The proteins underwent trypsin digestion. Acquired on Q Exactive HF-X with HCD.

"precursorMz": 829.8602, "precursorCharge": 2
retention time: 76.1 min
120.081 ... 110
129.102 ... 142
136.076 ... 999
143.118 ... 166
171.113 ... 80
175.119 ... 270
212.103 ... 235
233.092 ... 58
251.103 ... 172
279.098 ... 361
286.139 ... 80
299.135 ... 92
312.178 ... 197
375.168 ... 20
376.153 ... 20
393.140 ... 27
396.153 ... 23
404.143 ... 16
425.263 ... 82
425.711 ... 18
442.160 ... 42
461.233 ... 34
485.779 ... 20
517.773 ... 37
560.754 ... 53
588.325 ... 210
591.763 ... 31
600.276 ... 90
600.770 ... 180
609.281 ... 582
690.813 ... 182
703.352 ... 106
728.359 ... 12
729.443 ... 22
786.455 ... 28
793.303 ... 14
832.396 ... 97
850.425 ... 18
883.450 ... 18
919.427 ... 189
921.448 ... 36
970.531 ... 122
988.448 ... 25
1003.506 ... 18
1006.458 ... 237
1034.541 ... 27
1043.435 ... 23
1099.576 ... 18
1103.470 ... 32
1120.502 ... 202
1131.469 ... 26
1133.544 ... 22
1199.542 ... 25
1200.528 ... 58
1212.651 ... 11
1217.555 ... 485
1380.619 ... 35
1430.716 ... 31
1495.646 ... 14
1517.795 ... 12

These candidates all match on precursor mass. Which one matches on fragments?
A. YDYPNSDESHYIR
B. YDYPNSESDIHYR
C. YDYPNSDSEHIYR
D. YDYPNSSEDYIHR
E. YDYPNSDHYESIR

D, peptide YDYPNSSEDYIHR. Matched b and y ions by option: 13 for A, 14 for B, 13 for C, 17 for D and 12 for E.

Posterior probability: 99%
What each peak is:
136.076: imm Y
175.119: y1
212.103: PN internal
251.103: a2
279.098: b2
299.135: PNS internal
312.178: y2
375.168: YPN internal
376.153: DYP internal
425.263: y3
442.160: b3
560.754: y9^2+
588.325: y4
600.276: y10-H2O^2+
600.770: y10-NH3^2+
609.281: y10^2+
690.813: y11^2+
703.352: y5
832.396: y6
919.427: y7
988.448: y8-H2O
1006.458: y8
1103.470: y9-NH3
1120.502: y9
1199.542: y10-H2O
1200.528: y10-NH3
1217.555: y10
1380.619: y11
1495.646: y12